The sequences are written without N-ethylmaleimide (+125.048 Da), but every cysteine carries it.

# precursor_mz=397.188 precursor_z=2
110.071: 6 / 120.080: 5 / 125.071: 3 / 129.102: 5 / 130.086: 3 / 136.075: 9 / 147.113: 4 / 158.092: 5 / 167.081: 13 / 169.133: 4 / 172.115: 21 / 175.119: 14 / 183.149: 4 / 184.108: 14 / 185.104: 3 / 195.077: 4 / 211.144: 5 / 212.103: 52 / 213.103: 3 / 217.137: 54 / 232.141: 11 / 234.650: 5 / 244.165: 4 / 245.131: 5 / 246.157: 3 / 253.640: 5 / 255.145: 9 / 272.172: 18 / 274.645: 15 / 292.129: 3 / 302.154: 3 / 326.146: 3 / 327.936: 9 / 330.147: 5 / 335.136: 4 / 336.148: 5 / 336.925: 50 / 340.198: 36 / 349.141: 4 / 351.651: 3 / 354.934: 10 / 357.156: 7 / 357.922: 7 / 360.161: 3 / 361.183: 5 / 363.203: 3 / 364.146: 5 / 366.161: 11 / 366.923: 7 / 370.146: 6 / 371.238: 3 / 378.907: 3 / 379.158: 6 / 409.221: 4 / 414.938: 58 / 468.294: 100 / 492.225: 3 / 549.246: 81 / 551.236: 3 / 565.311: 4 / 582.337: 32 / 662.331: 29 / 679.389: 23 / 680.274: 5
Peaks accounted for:
175.119	y1 +R
232.141	y2 +G
361.183	y3 +E
492.225	y4 +M
549.246	y5 +G
662.331	y6 +L
245.131	b2 +ML
302.154	b3 +G
158.092	y1-NH3
217.137	a2
Ranking:
1. MLGMEGR	secure
Mods: none | Calculated monoisotopic mass: 792.3622 Da | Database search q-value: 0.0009 | Observed mass: 792.361 Da

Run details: The study's record names Yarrowia lipolytica and Rhodotorula toruloides. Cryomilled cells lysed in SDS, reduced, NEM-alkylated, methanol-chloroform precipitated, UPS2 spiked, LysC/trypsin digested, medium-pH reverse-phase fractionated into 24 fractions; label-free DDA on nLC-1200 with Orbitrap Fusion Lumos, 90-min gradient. Recorded for this sample: strain: IFO0880; material: cells; method: label-free data-dependent acquisition, Orbitrap Fusion Lumos. Protease for the digest: trypsin. Fragmentation type: HCD.